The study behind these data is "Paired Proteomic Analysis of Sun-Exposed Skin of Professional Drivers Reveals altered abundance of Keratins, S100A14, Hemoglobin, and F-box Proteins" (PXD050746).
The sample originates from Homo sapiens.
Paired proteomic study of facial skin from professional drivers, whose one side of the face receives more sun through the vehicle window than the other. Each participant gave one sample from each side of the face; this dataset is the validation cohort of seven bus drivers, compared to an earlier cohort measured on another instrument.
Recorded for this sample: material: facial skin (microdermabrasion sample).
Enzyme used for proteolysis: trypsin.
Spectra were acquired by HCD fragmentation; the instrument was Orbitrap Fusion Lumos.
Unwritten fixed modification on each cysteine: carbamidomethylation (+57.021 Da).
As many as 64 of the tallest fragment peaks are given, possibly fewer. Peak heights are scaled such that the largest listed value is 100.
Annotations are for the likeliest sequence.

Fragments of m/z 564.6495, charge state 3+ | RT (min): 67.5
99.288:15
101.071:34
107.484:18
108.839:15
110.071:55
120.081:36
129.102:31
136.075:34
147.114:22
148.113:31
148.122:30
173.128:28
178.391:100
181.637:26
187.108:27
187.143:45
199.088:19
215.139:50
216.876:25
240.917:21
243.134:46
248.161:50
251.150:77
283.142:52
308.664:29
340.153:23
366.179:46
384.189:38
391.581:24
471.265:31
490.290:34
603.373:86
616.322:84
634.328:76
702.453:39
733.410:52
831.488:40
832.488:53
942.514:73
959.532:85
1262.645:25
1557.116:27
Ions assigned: 147.114 y1, 248.161 y2, 490.290 y4, 603.373 y5, 702.453 y6, 831.488 y7, 959.532 y8, 251.150 b2, 634.328 b6, 733.410 b7, 129.102 y1-H2O, 942.514 y8-NH3, 471.265 y8-H2O^2+, 616.322 b6-H2O, 308.664 b6-H2O^2+, 187.143 int LT-CO, 215.139 int LT, 243.134 int LE, 283.142 int PGQ, 384.189 int PGQT, 101.071 Imm-Q, 110.071 Imm-H
Match: IHPGQTVQEVLELTK
Confidence in the match: 0.99
Modified residues: none
Theoretical neutral mass: 1690.9254 Da
Precursor error: +0.8 ppm
Share of listed intensity explained: 64%
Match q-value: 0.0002